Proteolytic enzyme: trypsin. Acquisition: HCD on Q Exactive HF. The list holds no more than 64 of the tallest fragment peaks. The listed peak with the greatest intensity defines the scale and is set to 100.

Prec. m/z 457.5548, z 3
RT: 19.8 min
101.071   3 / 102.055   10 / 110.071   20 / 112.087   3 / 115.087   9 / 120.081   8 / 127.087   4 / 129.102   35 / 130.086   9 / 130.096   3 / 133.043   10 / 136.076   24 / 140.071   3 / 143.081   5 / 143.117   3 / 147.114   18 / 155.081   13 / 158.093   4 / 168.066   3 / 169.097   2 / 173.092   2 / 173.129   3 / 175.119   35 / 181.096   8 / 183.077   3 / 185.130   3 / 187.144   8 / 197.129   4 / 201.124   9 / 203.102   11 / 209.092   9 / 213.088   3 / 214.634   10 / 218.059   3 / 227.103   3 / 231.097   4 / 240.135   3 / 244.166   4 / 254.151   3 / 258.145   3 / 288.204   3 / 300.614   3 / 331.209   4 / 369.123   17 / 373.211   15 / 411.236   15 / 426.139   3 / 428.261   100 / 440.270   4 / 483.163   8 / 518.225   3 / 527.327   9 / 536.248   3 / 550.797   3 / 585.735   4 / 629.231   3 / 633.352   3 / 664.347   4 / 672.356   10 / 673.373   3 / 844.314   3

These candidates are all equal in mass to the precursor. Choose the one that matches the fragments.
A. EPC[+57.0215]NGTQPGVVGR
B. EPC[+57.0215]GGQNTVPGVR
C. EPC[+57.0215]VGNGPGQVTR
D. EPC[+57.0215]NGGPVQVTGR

Candidate B. Matched b and y ions per candidate: 3 for A, 8 for B, 2 for C and 2 for D.

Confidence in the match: high
Peak annotations: 428.261: y4+, 175.119: y1+, 369.123: b3-H2O+, 411.236: y4-NH3+, 155.081: internal-PG, 133.043: C(cam) immonium, 102.055: a1+, 214.634: y4++, 201.124: internal-TV, 209.092: b2-H2O+, 527.327: y5+, 483.163: b5-H2O+, 158.093: y1-NH3+, 197.129: internal-VP, 331.209: y3+, 127.087: internal-PG-CO, 426.139: b4-H2O+, 101.071: Q immonium, 173.129: internal-TV-CO, 254.151: internal-VPG, 112.087: R-NH3 immonium, 629.231: b6+, 844.314: b8+, 227.103: b2+, 218.059: internal-C[+57.0215]G